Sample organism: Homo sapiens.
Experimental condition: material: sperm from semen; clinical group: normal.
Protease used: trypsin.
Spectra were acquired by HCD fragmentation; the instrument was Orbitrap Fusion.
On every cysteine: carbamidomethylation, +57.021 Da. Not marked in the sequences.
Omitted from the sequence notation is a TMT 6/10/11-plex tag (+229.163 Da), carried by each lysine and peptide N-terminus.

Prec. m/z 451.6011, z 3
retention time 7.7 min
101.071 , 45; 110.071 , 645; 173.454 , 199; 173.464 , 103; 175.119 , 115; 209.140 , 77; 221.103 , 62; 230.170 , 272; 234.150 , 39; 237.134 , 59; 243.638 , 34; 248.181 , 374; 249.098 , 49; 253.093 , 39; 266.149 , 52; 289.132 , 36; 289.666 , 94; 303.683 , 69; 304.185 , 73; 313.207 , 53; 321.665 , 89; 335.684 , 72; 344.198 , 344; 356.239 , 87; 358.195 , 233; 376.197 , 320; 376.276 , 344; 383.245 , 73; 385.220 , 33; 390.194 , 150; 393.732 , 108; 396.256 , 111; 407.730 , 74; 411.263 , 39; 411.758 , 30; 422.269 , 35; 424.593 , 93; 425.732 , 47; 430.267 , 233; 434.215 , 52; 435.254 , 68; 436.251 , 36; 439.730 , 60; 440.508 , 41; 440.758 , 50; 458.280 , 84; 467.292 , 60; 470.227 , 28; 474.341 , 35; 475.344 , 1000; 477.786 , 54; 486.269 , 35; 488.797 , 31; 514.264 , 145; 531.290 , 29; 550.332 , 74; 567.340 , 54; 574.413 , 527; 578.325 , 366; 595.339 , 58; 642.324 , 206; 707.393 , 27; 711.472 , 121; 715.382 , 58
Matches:
1) M[Oxidation]HQHVVK, probability 0.99
Modifications: oxidation on M1; Molecular formula: C54[13C]8H103N15[15N]2O14S; Calculated mass: 1351.7800 Da; Mass error: +1.1 ppm; Matched intensity: 55%; Bond coverage: 6 of 6; Protein: Type 1 phosphatidylinositol 4,5-bisphosphate 4-phosphatase (PIP4P1, Q86T03); Organism: Homo sapiens
Assigned peaks:
- y2, 475.34
- imm H, 110.07
- y3, 574.41
- b3-CH4SO, 578.33
- y1, 376.28
- whole tag, 230.17
- parent-CH4SO+++, 430.27
- b3, 642.32
- b4++, 390.19
- b2, 514.26
- y4, 711.47
- b3++, 321.67
- y4++, 356.24
- int HV-CO, 209.14
- b5++, 439.73
- int HV, 237.13
- b4-CH4SO, 715.38
- imm Q, 101.07
- a2, 486.27
- y6++, 488.80
- y5-NH3++, 411.76